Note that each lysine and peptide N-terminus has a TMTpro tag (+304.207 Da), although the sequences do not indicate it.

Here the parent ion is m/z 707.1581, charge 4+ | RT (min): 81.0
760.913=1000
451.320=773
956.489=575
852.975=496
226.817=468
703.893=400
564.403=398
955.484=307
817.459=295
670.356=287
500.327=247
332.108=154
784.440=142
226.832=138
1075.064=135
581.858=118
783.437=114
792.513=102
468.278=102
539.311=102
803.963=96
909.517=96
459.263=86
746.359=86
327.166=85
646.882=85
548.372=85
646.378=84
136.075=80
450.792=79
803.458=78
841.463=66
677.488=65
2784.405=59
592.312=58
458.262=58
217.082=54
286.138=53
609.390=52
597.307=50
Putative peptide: YKVYEDNIAISEDLIK (99%)
Matched intensity: 61%
Source protein: Prolyl oligopeptidase family protein (Bd3466, Q6MHS4)
Protein's organism: Bdellovibrio bacteriovorus
Order not fixed by the main ion series: S11-E12
Peak assignments: 760.913 = b7(2+), 451.320 = y1, 852.975 = b9(2+), 703.893 = b6(2+), 564.403 = y2, 817.459 = b8(2+), 500.327 = b3(2+), 332.108 = internal SED, 1075.064 = b13(2+), 581.858 = b4(2+), 792.513 = y4, 468.278 = b1, 909.517 = b10(2+), 646.882 = b5(2+) iso1, 646.378 = b5(2+), 136.075 = Imm-Y, 450.792 = b2(2+), 677.488 = y3, 217.082 = internal SE

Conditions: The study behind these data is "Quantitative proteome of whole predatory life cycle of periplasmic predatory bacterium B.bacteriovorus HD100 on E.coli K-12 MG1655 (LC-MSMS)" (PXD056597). Biological source: Bdellovibrio bacteriovorus HD100. Sample conditions: strain: HD100 and K-12 MG1655; material: cell pellet; genotype: wild type; medium: Ca/HEPES buffer. The enzyme used for digestion was trypsin. The measurements were made on Orbitrap Fusion Lumos.